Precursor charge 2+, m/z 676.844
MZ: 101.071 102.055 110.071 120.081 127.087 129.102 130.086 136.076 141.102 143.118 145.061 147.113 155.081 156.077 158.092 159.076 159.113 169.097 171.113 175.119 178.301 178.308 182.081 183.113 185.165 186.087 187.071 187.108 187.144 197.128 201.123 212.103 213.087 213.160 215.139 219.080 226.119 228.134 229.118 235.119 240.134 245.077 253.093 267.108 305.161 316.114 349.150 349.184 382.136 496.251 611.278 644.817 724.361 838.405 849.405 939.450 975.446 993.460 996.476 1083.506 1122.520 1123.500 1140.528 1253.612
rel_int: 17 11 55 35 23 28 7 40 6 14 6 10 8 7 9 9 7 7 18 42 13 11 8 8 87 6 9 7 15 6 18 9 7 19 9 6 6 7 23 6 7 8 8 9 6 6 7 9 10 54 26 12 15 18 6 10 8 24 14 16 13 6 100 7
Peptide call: VIGSGTNLDSSRF (prob. 99%)
Chemical formula: C57H93N17O21
Intensity explained: 50%
Precursor neutral mass: 1351.673 Da
Cleavage: one end was not made by the enzyme
Order not fixed by the main ion series: S10-F13
Assigned peaks: y11 = 1140.528, a2 = 185.165, y4 = 496.251, imm(F) = 120.081, y5 = 611.278, int. LD = 229.118, b2 = 213.160, int. IG = 171.113, int. LD-CO = 201.123, y7 = 838.405, y10 = 1083.506, y6 = 724.361, int. IG-CO = 143.118, y9 = 996.476, y11-H2O = 1122.520, y8 = 939.450, int. GT = 159.076, int. NL = 228.134, y12 = 1253.612, y2-NH3 = 305.161, int. GS = 145.061, y11-NH3 = 1123.500

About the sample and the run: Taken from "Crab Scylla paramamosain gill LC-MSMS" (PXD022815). Sample source (organism): Scylla paramamosain. Digestion of the proteins employed trypsin. The measurements used Orbitrap Fusion Lumos as the mass spectrometer and HCD for fragmentation.